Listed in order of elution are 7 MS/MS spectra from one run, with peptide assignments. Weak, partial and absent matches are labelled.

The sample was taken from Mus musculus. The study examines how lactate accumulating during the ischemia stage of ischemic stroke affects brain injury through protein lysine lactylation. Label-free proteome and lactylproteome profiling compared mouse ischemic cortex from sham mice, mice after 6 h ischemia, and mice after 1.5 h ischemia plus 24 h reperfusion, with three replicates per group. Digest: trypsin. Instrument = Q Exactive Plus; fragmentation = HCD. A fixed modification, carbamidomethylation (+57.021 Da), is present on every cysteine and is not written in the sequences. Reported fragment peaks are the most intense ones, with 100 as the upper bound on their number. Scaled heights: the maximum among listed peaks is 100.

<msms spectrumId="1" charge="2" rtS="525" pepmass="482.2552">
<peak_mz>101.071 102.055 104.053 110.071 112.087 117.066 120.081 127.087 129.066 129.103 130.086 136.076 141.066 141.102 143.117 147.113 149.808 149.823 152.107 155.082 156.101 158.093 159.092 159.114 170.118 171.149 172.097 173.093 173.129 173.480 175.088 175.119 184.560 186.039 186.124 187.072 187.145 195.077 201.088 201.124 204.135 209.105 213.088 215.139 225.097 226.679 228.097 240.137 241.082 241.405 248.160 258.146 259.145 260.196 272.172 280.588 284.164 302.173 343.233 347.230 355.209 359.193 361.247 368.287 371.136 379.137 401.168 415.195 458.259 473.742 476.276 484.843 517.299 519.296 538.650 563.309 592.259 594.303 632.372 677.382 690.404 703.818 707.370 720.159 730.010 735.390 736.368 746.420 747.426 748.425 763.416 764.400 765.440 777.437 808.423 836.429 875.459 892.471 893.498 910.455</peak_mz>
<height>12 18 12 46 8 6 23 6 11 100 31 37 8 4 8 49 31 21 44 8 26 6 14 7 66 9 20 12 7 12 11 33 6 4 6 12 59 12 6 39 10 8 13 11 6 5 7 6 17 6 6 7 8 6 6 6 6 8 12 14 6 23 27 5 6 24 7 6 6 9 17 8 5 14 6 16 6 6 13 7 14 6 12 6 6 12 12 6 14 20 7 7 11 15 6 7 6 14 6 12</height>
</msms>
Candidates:
1. ADSK(hib)ESLK - 40%
2. another sequence or form - 60%
Interpreted peaks:
mz,ion
129.103,y1-H2O
147.113,y1
130.086,y1-NH3
102.055,imm(E)
476.276,y4
777.437,y6
892.471,y7
690.404,y5
347.230,y3
187.072,b2
473.742,prec-NH3(2+)
458.259,y4-H2O
260.196,y2

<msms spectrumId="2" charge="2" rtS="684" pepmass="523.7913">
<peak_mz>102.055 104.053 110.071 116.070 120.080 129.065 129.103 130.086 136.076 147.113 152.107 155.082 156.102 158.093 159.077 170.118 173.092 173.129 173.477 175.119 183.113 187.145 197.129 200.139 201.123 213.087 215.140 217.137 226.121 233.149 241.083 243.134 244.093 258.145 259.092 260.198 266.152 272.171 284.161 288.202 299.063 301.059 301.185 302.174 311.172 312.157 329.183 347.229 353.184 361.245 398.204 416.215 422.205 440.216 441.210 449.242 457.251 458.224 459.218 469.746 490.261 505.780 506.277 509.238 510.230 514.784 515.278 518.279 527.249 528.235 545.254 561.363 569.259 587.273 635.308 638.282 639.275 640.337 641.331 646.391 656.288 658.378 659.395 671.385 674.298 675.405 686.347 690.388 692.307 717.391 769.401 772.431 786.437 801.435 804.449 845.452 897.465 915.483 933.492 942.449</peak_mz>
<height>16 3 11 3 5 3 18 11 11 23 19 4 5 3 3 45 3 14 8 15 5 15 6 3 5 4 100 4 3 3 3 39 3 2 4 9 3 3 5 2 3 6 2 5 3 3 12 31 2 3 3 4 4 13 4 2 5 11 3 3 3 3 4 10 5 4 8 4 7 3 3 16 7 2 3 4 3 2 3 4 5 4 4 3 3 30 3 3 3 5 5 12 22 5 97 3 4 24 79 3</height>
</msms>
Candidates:
1. LEENK(hib)SLK - 90%
Formula: C45H79N11O17
Theoretical neutral mass: 1045.5655 Da
Mass error: +2.4 ppm
Order not shown by the fragments: none
Interpreted peaks:
mz,ion
215.140,a2
804.449,y6
933.492,y7
243.134,b2
347.229,y3
675.405,y5
915.483,y7-H2O
147.113,y1
786.437,y6-H2O
129.103,y1-H2O
102.055,imm(E)
561.363,y4
173.129,SL-CO internal
440.216,ENK(hib)-H2O internal
329.183,NK(hib) internal
130.086,y1-NH3
458.224,ENK(hib) internal
260.198,y2
515.278,prec-NH3(2+)
201.123,SL internal
302.174,K(hib)S internal
183.113,SL-H2O internal
284.161,K(hib)S-H2O internal
658.378,y5-NH3
259.092,EE internal
514.784,prec-H2O(2+)
416.215,NK(hib)S internal
244.093,EN internal
398.204,NK(hib)S-H2O internal
241.083,EE-H2O internal
545.254,ENK(hib)S internal
587.273,EENK(hib) internal

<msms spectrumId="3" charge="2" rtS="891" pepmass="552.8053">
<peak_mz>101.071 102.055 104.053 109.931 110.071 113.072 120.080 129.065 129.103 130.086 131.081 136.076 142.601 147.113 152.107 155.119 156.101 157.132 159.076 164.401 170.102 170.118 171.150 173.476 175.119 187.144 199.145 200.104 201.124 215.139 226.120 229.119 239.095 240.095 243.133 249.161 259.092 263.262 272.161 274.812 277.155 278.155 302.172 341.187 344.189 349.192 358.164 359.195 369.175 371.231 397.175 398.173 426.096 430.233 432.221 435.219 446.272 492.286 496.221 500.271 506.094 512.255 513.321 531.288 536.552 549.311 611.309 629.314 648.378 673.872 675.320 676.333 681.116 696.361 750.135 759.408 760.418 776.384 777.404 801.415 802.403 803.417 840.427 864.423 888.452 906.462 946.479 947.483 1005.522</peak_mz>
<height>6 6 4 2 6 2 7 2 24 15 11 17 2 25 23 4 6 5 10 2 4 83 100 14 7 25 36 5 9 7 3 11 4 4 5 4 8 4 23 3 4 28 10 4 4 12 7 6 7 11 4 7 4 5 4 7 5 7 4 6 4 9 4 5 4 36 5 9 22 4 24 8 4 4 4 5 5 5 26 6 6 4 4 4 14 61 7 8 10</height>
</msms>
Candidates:
1. VVEEVGK(hib)MK - 90%
Formula: C48H85N11O16S
Theoretical neutral mass: 1103.5896 Da
Mass error: +5.8 ppm
Order not shown by the fragments: none
Interpreted peaks:
mz,ion
171.150,a2
906.462,y7
199.145,b2
549.311,y4
278.155,y2
777.404,y6
147.113,y1
129.103,y1-H2O
648.378,y5
130.086,y1-NH3
888.452,y7-H2O
371.231,VGK(hib) internal
1005.522,y8
492.286,y3
358.164,VEE internal
500.271,EVGK(hib) internal
102.055,imm(E)
759.408,y6-H2O
104.053,imm(M)

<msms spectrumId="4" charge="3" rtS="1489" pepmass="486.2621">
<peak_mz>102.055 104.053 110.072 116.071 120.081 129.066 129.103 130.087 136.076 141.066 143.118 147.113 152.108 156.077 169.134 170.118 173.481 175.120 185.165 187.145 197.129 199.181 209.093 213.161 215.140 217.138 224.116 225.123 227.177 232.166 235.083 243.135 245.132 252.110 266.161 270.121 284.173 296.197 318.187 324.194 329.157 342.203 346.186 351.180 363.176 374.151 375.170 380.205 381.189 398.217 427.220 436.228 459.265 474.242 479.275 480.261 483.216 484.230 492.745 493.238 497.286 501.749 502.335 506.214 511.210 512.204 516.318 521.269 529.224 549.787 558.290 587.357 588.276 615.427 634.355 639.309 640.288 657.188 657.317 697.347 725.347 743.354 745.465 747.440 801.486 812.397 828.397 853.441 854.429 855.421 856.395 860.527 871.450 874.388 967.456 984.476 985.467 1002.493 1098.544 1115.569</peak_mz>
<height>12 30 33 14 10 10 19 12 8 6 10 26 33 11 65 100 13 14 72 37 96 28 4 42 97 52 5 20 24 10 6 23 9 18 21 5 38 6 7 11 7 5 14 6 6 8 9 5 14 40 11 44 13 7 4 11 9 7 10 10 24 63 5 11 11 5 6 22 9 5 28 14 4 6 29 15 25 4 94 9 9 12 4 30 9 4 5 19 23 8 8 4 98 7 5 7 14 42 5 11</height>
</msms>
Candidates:
1. ELVLMK(hib)CVNHK - 90%
Formula: C63H109N17O18S2
Theoretical neutral mass: 1455.7578 Da
Mass error: +4.6 ppm
Order not shown by the fragments: E1-L2
Interpreted peaks:
mz,ion
871.450,y6
215.140,a2
657.317,y5
185.165,LV-CO internal
501.749,y7(2+)
217.138,LM-CO internal
436.228,y6(2+)
1002.493,y7
213.161,LV internal
398.217,y3
284.173,y2
110.072,imm(H)
104.053,imm(M)
558.290,y8(2+)
147.113,y1
640.288,y5-NH3
497.286,y4
243.135,b2
854.429,y6-NH3
266.161,y2-H2O
225.123,b2-H2O
129.103,y1-H2O
252.110,NH internal
381.189,y3-NH3
985.467,y7-NH3
459.265,LMK(hib) internal
130.087,y1-NH3
102.055,a1
511.210,CVNH internal
506.214,MK(hib)C internal
324.194,b3-H2O
1115.569,y8
480.261,prec-H2O(3+)
493.238,y7-NH3(2+)
245.132,LM internal
375.170,K(hib)C internal
374.151,CVN internal
474.242,K(hib)CV internal
351.180,VNH internal
224.116,NH-CO internal
1098.544,y8-NH3
342.203,b3
380.205,y3-H2O
479.275,y4-H2O

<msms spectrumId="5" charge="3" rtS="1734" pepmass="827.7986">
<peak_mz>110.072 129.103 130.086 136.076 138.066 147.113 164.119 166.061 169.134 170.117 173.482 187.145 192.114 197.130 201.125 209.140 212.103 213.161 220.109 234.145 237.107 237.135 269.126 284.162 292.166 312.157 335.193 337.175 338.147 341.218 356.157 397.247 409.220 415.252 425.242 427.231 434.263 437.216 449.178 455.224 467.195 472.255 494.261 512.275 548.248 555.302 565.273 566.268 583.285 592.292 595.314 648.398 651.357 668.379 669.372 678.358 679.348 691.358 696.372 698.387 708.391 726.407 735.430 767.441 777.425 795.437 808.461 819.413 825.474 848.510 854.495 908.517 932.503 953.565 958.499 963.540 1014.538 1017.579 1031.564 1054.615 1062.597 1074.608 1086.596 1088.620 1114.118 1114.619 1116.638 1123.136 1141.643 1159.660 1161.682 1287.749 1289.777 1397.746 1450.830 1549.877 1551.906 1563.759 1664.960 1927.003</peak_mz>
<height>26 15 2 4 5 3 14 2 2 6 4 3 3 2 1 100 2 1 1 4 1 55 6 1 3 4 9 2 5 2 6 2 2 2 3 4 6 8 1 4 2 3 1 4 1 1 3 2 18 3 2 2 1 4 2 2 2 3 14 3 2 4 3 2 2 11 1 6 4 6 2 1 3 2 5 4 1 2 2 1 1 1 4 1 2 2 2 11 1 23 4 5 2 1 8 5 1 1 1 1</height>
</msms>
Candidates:
1. HVPGGGSVQIVYKPVDLSK(hib)VTSK - 90%
Formula: C112H185N29O34
Theoretical neutral mass: 2480.3639 Da
Mass error: +4.1 ppm
Order not shown by the fragments: H1-V2, G6-S7
Interpreted peaks:
mz,ion
209.140,a2
237.135,b2
110.072,imm(H)
1159.660,y10
129.103,y1-H2O
1123.136,y21(2+)
335.193,y3
1450.830,y12
269.126,PGGG internal
356.157,PGGGS internal
848.510,y7
819.413,b9
434.263,y4
1287.749,y11
1549.877,y13
234.145,y2
455.224,PGGGSV internal
726.407,PVDLSK(hib) internal
963.540,y8
312.157,PVD internal
136.076,imm(Y)
512.275,PVDLS internal
932.503,b10
735.430,y6
425.242,PVDL internal
292.166,YK internal
147.113,y1
691.358,b8
592.292,b7
1031.564,b11
648.398,y5
130.086,y1-NH3
1114.619,y21-NH3(2+)
341.218,VQI internal
169.134,VP-CO internal
212.103,PGG internal
337.175,b8-H2O(2+)
1017.579,y18(2+)
197.130,VP internal
1114.118,y21-H2O(2+)
1014.538,b11-NH3
1074.608,y20(2+)
1141.643,y10-H2O
213.161,IV internal
1062.597,y9
201.125,LS internal

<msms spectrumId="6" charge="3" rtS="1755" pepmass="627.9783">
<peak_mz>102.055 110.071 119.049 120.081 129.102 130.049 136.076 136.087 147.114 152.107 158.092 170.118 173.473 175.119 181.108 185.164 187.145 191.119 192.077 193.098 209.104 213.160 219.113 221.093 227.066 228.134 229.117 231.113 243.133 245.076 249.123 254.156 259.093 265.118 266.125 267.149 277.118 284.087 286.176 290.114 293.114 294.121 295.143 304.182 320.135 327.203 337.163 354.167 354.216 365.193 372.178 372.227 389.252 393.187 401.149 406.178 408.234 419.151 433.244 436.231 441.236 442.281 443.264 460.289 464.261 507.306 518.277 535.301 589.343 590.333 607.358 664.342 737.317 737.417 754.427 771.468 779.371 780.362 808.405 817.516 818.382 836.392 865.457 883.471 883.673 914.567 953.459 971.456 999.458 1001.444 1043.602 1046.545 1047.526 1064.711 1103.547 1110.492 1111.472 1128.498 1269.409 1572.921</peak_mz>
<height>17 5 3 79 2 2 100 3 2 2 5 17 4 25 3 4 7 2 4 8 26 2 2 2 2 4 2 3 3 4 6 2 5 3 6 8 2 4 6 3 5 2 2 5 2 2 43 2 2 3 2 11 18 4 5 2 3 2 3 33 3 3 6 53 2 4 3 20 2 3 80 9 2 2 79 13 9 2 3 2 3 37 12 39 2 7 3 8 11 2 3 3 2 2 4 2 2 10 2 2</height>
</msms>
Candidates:
1. AHQVVEDGYEFFAK(hib)R - 90%
Formula: C86H124N22O26
Theoretical neutral mass: 1880.9057 Da
Mass error: +3.9 ppm
Order not shown by the fragments: A1-H2
Interpreted peaks:
mz,ion
136.076,imm(Y)
607.358,y4
120.081,imm(F)
754.427,y5
460.289,y3
337.163,b3
883.471,y6
836.392,b8
436.231,b4
209.104,b2
175.119,y1
535.301,b5
389.252,y2
102.055,imm(E)
865.457,y6-H2O
372.227,y2-NH3
999.458,b9
1128.498,b10
664.342,b6
779.371,b7
193.098,GY-CO internal
267.149,FF-CO internal
971.456,a9
249.123,EF-CO internal
266.125,HQ internal
443.264,y3-NH3
286.176,AK(hib) internal
110.071,imm(H)
304.182,y4(2+)
293.114,YE internal
158.092,y1-NH3
228.134,QV internal
507.306,a5
245.076,ED internal
1103.547,y8
433.244,FAK(hib) internal
818.382,b8-H2O
265.118,YE-CO internal
590.333,y4-NH3
408.234,a4
365.193,HQV internal
181.108,a2
518.277,b5-NH3
442.281,y3-H2O
327.203,QVV internal
320.135,b3-NH3
229.117,VE internal
1110.492,b10-H2O
464.261,HQVV internal
589.343,y4-H2O
227.066,ED-H2O internal
277.118,EF internal
221.093,GY internal
191.119,FA-CO internal
295.143,FF internal
1111.472,b10-NH3
219.113,FA internal

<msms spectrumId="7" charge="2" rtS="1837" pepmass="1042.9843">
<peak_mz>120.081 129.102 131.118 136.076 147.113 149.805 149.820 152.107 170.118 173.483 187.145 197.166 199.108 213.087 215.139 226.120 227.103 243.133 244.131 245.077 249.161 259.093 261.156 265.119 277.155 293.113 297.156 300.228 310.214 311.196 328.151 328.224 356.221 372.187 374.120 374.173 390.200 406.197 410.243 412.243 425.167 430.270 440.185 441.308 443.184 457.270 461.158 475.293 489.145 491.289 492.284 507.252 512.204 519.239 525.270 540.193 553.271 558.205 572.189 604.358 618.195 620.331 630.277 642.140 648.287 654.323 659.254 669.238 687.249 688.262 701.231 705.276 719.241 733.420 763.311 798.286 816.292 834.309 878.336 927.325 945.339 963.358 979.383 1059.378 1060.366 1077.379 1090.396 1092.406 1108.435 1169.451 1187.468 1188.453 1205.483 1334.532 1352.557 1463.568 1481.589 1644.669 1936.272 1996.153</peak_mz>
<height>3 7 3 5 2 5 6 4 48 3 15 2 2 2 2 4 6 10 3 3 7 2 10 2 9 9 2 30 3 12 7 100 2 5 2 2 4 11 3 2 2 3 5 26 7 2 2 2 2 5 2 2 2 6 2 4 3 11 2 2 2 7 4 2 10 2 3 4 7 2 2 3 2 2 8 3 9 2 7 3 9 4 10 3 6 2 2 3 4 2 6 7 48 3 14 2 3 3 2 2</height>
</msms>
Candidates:
1. IK(hib)IYEFPETDDEEENK - 90%
Formula: C92H137N19O36
Theoretical neutral mass: 2083.9474 Da
Mass error: +3.2 ppm
Order not shown by the fragments: I1-K2
Interpreted peaks:
mz,ion
328.224,b2
1205.483,y10
300.228,a2
441.308,b3
1352.557,y11
311.196,b2-NH3
558.205,PETDD internal
406.197,IYE internal
979.383,y8
648.287,y5
261.156,y2
277.155,IY internal
293.113,YE internal
763.311,y6
249.161,IY-CO internal
1188.453,y10-NH3
328.151,PET internal
878.336,y7
687.249,PETDDE internal
620.331,K(hib)IYE internal
129.102,y1-H2O
227.103,PE internal
1187.468,y10-H2O
519.239,y4
440.185,YEF internal
136.076,imm(Y)
372.187,y3-H2O
491.289,K(hib)IY internal
630.277,y5-H2O
390.200,y3
1108.435,y9
310.214,b2-H2O
244.131,y2-NH3
553.271,IYEF internal
1334.532,y11-H2O
1481.589,y12
1644.669,y13
245.077,DE internal
120.081,imm(F)
147.113,y1
199.108,PE-CO internal
374.120,DEE internal
265.119,YE-CO internal
374.173,EFP internal
489.145,DDEE internal
259.093,EE internal
1463.568,y12-H2O
733.420,b5